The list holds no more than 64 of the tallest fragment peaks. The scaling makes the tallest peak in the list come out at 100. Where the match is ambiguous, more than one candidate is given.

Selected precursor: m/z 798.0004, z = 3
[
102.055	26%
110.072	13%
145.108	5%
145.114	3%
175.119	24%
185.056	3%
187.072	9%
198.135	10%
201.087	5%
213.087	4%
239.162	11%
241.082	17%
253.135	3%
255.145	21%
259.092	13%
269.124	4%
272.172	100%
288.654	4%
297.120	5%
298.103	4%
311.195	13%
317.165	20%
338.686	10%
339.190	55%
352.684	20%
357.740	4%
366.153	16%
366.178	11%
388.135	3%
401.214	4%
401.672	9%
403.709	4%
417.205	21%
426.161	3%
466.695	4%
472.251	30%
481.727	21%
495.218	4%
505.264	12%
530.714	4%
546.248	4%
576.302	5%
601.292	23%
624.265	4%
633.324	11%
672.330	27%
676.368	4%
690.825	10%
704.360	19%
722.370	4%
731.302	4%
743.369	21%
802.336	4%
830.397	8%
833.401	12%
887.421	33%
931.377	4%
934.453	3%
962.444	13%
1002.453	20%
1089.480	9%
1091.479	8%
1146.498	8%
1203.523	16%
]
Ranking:
#1 [iTRAQ4plex]-GHPS[Phospho]AGAEEEGGSDGSAAEAEPR [99%]
Mods: an iTRAQ 4-plex tag on the N-terminus and phosphorylation on S4; Molecular formula: C89[13C]3H143N29[15N]O43P; Calculated monoisotopic mass: 2390.9734 Da; Intensity explained: 87%; Bonds covered: 18 of 22; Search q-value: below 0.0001; Neutral mass: 2390.979 Da; Residues the ladder does not order: G1-H2, P3-G6
What each peak is:
y1 +R 175.119
y2 +P 272.172
y3 +E 401.214
y4 +A 472.251
y5 +E 601.292
y6 +A 672.330
y7 +A 743.369
y8 +S 830.397
y9 +G 887.421
y10 +D 1002.453
y11 +S 1089.480
y12 +G 1146.498
y13 +G 1203.523
b2 +[iTRAQ4plex]-GH 339.190
b6 731.302
b6²⁺ 366.153
b7 +A 802.336
b7²⁺ 401.672
b8 +E 931.377
b9²⁺ +E 530.714
y2-NH3 255.145
b4-H3PO4 505.264
b4-H3PO4²⁺ 253.135
b5-H3PO4 576.302
b5-H3PO4²⁺ 288.654
b6-H3PO4 633.324
b6-H3PO4²⁺ 317.165
b7-H3PO4 704.360
b7-H3PO4²⁺ 352.684
b8-H3PO4 833.401
b8-H3PO4²⁺ 417.205
b9-H3PO4 962.444
b9-H3PO4²⁺ 481.727
b10-H3PO4 1091.479
b10-H3PO4²⁺ 546.248
a2 311.195
int(EG) 187.072
int(AE) 201.087
int(EE-H2O) 241.082
int(EE) 259.092
int(EEE) 388.135
Imm-E 102.055
Imm-H 110.072
cleaved tag 145.108

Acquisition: Taxonomy: Mus musculus. Conditions of this sample: material: primary astrocytes; extract: singly phosphorylated peptides; fraction: 2. Cleavage enzyme: trypsin. What were the spectra measured on? Q Exactive.